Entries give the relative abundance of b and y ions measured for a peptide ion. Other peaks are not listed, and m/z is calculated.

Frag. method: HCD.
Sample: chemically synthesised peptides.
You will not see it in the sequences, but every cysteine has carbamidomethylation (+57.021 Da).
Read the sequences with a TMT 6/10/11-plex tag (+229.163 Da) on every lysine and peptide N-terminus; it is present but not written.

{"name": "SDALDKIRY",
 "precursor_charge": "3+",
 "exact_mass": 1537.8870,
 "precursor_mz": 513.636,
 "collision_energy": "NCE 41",
 "peaks": [[182.081, 0.12, "y1"], [317.202, 0.10, "b1"], [338.182, 0.09, "y2"], [404.766, 0.39, "y4++"], [432.229, 0.92, "b2"], [451.266, 0.08, "y3"], [503.266, 0.83, "b3"], [544.821, 0.67, "b6++"], [554.340, 0.36, "y7++"], [601.363, 0.21, "b7++"], [611.853, 0.20, "y8++"], [616.350, 0.30, "b4"], [731.377, 1.00, "b5"]]}

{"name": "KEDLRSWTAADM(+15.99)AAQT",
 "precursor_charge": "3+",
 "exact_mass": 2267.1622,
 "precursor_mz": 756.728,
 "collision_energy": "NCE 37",
 "peaks": [[120.066, 0.10, "y1"], [248.124, 0.10, "y2"], [358.739, 0.03, "b2++"], [416.252, 0.20, "b3++"], [550.845, 0.03, "b5++"], [587.428, 0.03, "b1"], [594.361, 0.02, "b6++"], [687.401, 0.03, "b7++"], [716.471, 0.02, "b2"], [737.925, 0.07, "b8++"], [773.443, 0.08, "b9++"], [808.962, 0.08, "b10++"], [831.498, 0.28, "b3"], [866.475, 1.00, "b11++"], [939.993, 0.15, "b12++"], [975.511, 0.07, "b13++"], [1011.030, 0.03, "b14++"]]}

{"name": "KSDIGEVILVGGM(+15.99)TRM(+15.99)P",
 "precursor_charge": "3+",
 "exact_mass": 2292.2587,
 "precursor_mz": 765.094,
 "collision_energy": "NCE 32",
 "peaks": [[116.071, 0.02, "y1"], [263.106, 0.01, "y2"], [395.247, 0.40, "b3++"], [419.207, 0.02, "y3"], [440.704, 0.02, "y8++"], [451.789, 0.06, "b4++"], [480.300, 0.05, "b5++"], [497.246, 0.01, "y9++"], [520.255, 0.02, "y4"], [544.821, 0.64, "b6++"], [587.428, 0.01, "b1"], [594.355, 1.00, "b7++"], [650.897, 1.00, "b8++"], [707.440, 0.75, "b9++"], [724.312, 0.04, "y6"], [756.974, 0.28, "b10++"], [781.333, 0.22, "y7"], [785.484, 0.08, "b11++"], [789.487, 0.02, "b3"], [813.995, 0.02, "b12++"], [880.402, 0.13, "y8"], [993.486, 0.08, "y9"], [1088.635, 0.05, "b6"], [1106.570, 0.03, "y10"], [1187.704, 0.05, "b7"], [1300.788, 0.04, "b8"], [1413.872, 0.02, "b9"]]}

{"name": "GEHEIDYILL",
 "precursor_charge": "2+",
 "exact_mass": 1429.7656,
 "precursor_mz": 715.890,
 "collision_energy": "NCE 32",
 "peaks": [[245.186, 0.05, "y2"], [398.214, 0.07, "b5++"], [455.727, 1.00, "b6++"], [537.259, 0.42, "b7++"], [553.293, 0.03, "b3"], [593.801, 0.05, "b8++"], [682.336, 0.04, "b4"], [795.420, 0.01, "b5"], [910.447, 0.06, "b6"], [1073.510, 0.04, "b7"], [1186.594, 0.02, "b8"]]}

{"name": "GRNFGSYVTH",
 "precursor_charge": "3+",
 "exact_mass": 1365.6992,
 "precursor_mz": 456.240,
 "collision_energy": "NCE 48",
 "peaks": [[156.077, 1.00, "y1"], [222.150, 0.05, "b2++"], [257.124, 0.06, "y2"], [279.172, 0.06, "b3++"], [287.192, 0.05, "b1"], [352.706, 0.01, "b4++"], [381.216, 0.07, "b5++"], [424.732, 0.11, "b6++"], [443.293, 0.03, "b2"], [506.264, 0.02, "b7++"], [704.404, 0.01, "b4"], [761.426, 0.03, "b5"], [848.458, 0.05, "b6"], [1011.521, 0.02, "b7"]]}

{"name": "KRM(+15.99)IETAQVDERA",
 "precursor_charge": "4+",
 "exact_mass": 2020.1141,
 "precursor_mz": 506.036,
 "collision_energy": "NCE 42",
 "peaks": [[246.156, 0.19, "y2"], [248.515, 0.08, "b2+++"], [294.218, 0.03, "b1++"], [372.268, 0.05, "b2++"], [375.199, 1.00, "y3"], [378.235, 0.05, "b5+++"], [411.918, 0.04, "b6+++"], [435.597, 0.04, "b7+++"], [478.283, 0.03, "b8+++"], [490.226, 0.35, "y4"], [566.849, 0.05, "b5++"], [587.428, 0.01, "b1"], [589.294, 0.19, "y5"], [617.373, 0.04, "b6++"], [652.892, 0.04, "b7++"], [716.921, 0.02, "b8++"], [717.353, 0.11, "y6"], [788.390, 0.04, "y7"], [889.437, 0.03, "y8"]]}

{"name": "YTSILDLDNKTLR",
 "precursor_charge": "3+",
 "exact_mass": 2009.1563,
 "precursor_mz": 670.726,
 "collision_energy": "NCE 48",
 "peaks": [[175.119, 1.00, "y1"], [288.203, 0.15, "y2"], [389.251, 0.12, "y3"], [393.234, 0.58, "b1"], [430.779, 0.22, "y5++"], [488.293, 0.03, "y6++"], [494.281, 0.45, "b2"], [544.835, 0.08, "y7++"], [581.313, 0.96, "b3"], [694.397, 0.36, "b4"], [746.509, 0.03, "y4"], [807.481, 0.08, "b5"], [860.552, 0.14, "y5"], [922.508, 0.20, "b6"], [975.578, 0.03, "y6"], [1088.662, 0.05, "y7"], [1150.619, 0.03, "b8"], [1203.689, 0.03, "y8"]]}

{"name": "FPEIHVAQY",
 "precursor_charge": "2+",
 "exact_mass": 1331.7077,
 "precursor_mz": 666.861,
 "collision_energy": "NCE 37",
 "peaks": [[182.081, 0.01, "y1"], [310.140, 0.02, "y2"], [377.239, 0.15, "b1"], [427.242, 0.57, "b5++"], [476.776, 0.09, "b6++"], [512.295, 0.05, "b7++"], [576.324, 0.03, "b8++"], [603.334, 0.50, "b3"], [716.418, 1.00, "b4"], [853.477, 0.13, "b5"], [952.545, 0.02, "b6"], [1023.582, 0.01, "b7"]]}

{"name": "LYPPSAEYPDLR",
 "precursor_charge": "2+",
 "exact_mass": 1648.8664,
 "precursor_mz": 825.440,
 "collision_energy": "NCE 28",
 "peaks": [[175.119, 0.08, "y1"], [288.203, 1.00, "y2"], [343.254, 0.44, "b1"], [500.283, 0.03, "y4"], [506.318, 0.68, "b2"], [524.259, 0.02, "y9++"], [572.785, 0.11, "y10++"], [603.370, 0.03, "b3"], [654.317, 0.01, "y11++"], [663.346, 0.13, "y5"], [787.455, 0.02, "b5"], [858.492, 0.02, "b6"], [863.426, 0.01, "y7"], [950.458, 0.02, "y8"], [987.535, 0.09, "b7"], [1047.510, 0.06, "y9"], [1144.563, 0.36, "y10"], [1150.598, 0.06, "b8"], [1307.627, 0.11, "y11"], [1362.678, 0.18, "b10"]]}

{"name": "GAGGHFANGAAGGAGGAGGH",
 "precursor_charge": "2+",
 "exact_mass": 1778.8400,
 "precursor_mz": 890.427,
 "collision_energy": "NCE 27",
 "peaks": [[156.077, 0.43, "y1"], [213.098, 0.23, "y2"], [270.120, 0.55, "y3"], [287.192, 0.04, "b1"], [341.157, 0.24, "y4"], [358.229, 0.11, "b2"], [398.178, 0.26, "y5"], [415.250, 0.07, "b3"], [455.200, 0.65, "y6"], [472.272, 0.12, "b4"], [526.237, 0.19, "y7"], [535.272, 0.06, "b10++"], [570.791, 0.08, "b11++"], [583.258, 0.26, "y8"], [599.302, 0.04, "b12++"], [609.331, 0.33, "b5"], [627.812, 0.15, "b13++"], [640.280, 0.67, "y9"], [663.331, 0.20, "b14++"], [691.842, 0.13, "b15++"], [711.317, 0.43, "y10"], [720.352, 0.27, "b16++"], [747.335, 0.04, "y19++"], [755.871, 0.42, "b17++"], [756.399, 0.51, "b6"], [782.354, 0.11, "y11"], [784.382, 0.42, "b18++"], [812.893, 1.00, "b19++"], [827.436, 0.36, "b7"], [839.375, 0.25, "y12"], [941.479, 0.32, "b8"], [953.418, 0.22, "y13"], [998.501, 0.13, "b9"], [1024.455, 0.22, "y14"], [1069.538, 0.37, "b10"], [1140.575, 0.39, "b11"], [1171.524, 0.15, "y15"], [1197.596, 0.14, "b12"], [1254.618, 0.15, "b13"], [1308.583, 0.05, "y16"], [1325.655, 0.29, "b14"], [1382.676, 0.13, "b15"], [1422.626, 0.04, "y18"], [1439.698, 0.12, "b16"], [1510.735, 0.16, "b17"], [1567.756, 0.09, "b18"], [1624.778, 0.16, "b19"]]}

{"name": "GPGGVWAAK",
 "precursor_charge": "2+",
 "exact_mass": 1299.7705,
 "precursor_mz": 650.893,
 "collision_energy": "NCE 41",
 "peaks": [[287.192, 0.73, "b1"], [376.276, 1.00, "y1"], [441.266, 0.16, "b3"], [447.313, 0.59, "y2"], [498.287, 0.67, "b4"], [518.350, 0.58, "y3"], [597.356, 0.58, "b5"], [704.429, 0.57, "y4"], [783.435, 0.41, "b6"], [854.472, 0.34, "b7"], [860.519, 0.11, "y6"], [917.541, 0.13, "y7"], [925.509, 0.18, "b8"], [1014.593, 0.28, "y8"]]}

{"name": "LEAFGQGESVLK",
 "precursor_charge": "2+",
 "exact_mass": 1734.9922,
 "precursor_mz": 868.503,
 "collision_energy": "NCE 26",
 "peaks": [[343.254, 0.63, "b1"], [376.276, 1.00, "y1"], [472.297, 0.92, "b2"], [489.360, 0.61, "y2"], [543.334, 0.78, "b3"], [588.428, 0.13, "y3"], [597.340, 0.03, "y9++"], [675.460, 0.65, "y4"], [690.402, 0.81, "b4"], [697.380, 0.04, "y11++"], [747.424, 0.27, "b5"], [804.503, 0.13, "y5"], [861.524, 0.70, "y6"], [875.482, 0.51, "b6"], [932.504, 0.13, "b7"], [989.583, 0.18, "y7"], [1046.604, 0.80, "y8"], [1061.547, 0.49, "b8"], [1148.578, 0.17, "b9"], [1193.673, 0.53, "y9"], [1247.647, 0.36, "b10"], [1264.710, 0.59, "y10"], [1360.731, 0.51, "b11"], [1393.752, 0.42, "y11"]]}